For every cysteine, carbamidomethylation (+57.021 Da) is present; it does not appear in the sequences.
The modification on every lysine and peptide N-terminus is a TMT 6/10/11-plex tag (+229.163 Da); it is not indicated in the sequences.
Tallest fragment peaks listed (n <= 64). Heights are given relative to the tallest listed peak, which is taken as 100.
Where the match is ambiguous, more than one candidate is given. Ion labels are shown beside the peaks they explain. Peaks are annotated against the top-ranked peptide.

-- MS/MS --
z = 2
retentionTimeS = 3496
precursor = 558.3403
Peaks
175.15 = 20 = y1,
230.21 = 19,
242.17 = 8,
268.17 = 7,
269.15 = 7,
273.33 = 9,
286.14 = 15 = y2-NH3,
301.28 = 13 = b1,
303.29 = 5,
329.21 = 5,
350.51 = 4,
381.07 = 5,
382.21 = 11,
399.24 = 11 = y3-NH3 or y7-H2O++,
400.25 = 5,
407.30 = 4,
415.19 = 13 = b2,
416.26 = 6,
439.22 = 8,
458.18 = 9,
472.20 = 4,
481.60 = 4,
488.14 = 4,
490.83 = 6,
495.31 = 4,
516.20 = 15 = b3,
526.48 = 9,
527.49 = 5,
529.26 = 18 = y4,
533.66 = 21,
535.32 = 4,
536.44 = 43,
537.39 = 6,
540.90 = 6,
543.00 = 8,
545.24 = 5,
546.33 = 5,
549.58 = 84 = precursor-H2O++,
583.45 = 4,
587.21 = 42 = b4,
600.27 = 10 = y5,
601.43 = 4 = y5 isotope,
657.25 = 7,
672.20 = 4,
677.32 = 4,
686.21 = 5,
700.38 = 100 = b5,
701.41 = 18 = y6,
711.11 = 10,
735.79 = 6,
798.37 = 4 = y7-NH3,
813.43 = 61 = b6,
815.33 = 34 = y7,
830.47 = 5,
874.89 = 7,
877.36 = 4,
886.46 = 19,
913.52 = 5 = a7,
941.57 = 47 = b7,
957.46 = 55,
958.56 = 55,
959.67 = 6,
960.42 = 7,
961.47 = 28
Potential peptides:
  ANTALLQR - 99%
Mods: only the fixed ones; Molecular formula: C45[13C]4H87N14[15N]O14; Monoisotopic mass: 1114.6661 Da; Precursor error: -0.1 ppm; Share of listed intensity explained: 52%; Bonds covered: 7 of 7; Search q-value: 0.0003; Source protein: VWFA domain-containing protein (PAPYR_3525, A0ABQ8USZ3); Taxon: Paratrimastix pyriformis; Precursor neutral mass: 1114.666 Da; Order taken from the database: none

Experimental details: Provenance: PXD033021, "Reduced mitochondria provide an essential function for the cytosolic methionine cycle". Source species: Paratrimastix pyriformis. Recorded for this sample: material: cells; tmt channels: differential centrifugation subcellular fractions (LOPIT). The digestion used trypsin. Run on Orbitrap Fusion, fragmented with CID. Fragment masses are of low resolution, good to about 0.5 m/z.